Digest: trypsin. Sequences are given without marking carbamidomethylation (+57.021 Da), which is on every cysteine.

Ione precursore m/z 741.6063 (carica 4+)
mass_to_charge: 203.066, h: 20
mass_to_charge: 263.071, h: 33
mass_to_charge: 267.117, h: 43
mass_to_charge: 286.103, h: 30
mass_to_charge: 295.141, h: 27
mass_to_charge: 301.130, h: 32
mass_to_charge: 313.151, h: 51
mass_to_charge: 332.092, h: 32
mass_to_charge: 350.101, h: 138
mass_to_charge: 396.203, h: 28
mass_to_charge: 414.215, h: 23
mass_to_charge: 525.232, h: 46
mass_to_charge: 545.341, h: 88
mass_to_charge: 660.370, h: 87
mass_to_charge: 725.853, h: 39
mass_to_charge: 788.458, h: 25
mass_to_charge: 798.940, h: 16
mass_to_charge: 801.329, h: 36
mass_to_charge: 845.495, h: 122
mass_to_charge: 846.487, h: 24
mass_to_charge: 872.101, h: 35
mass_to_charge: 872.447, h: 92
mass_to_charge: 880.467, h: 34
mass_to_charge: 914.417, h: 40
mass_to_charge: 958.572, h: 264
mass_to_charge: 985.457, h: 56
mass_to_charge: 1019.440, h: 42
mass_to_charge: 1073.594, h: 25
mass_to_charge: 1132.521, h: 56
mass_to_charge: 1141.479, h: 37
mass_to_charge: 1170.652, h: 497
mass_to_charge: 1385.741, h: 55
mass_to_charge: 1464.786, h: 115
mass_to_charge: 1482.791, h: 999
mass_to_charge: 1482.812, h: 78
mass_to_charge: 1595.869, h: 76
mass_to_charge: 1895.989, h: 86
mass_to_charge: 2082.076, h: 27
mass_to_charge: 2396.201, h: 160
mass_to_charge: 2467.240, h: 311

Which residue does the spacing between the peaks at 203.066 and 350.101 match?
A difference of 147.035 is observed; it matches methionine (M) with oxidation, residue mass 147.035.

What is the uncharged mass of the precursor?
From (m/z − 1.00728) × 4 we get 2962.396 Da.

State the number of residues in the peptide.
The peptide is 26 residues long.

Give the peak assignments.
203.07 b(2); 263.07 internal DM(+15.99); 286.10 b(3)-CH4SO; 301.13 internal HY; 313.15 internal PGGT; 332.09 b(3)-H2O; 350.10 b(3); 414.22 internal HYI; 525.23 internal PGGTPD; 545.34 y(4); 660.37 y(5); 788.46 y(6); 845.50 y(7); 872.10 y(23) 3+; 958.57 y(8); 1073.59 y(9); 1170.65 y(10); 1385.74 y(13); 1464.79 y(14)-H2O; 1482.79 y(14); 1595.87 y(15); 1895.99 y(17); 2082.08 y(18); 2396.20 y(21); 2467.24 y(22)

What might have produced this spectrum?
SDM(+15.99)FAENAWHYIPGGTPDLGKDKIER, 0.99

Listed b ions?
b2 and b3.

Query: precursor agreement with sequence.
The theoretical m/z is 741.6053, which gives an error of +1.4 ppm.